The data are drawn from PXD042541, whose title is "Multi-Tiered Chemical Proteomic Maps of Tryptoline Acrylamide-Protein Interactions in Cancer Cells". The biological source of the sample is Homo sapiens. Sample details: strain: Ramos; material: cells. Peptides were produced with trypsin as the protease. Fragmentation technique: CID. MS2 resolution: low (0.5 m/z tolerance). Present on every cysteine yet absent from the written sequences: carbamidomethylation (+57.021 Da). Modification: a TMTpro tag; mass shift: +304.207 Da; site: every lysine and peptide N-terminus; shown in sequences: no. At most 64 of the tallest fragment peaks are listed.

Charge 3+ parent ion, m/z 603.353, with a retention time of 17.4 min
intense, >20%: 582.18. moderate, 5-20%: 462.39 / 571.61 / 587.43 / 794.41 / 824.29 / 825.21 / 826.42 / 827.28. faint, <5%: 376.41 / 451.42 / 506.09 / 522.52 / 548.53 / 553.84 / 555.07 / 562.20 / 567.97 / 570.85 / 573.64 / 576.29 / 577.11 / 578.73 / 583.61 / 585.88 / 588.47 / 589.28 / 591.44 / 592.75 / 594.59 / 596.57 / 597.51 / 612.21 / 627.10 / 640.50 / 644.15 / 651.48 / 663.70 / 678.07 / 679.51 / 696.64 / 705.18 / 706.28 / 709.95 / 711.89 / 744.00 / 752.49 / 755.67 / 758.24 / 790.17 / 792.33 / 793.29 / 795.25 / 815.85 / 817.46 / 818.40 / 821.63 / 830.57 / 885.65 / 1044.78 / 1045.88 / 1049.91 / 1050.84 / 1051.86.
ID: KADSM[Oxidation]EAK (prob. 90%)
Modified residues: oxidation on M5
Intensity explained: 10%
Cleavages seen: 2 of 7
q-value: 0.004
Protein: Rho GTPase-activating protein 30 (ARHGAP30, Q7Z6I6)
Protein's organism: Homo sapiens
Precursor neutral mass: 1807.037 Da
Ion assignments: 462.39 [b3^2+], 451.42 [y1], 885.65 [y5], 597.51 [parent-18^3+]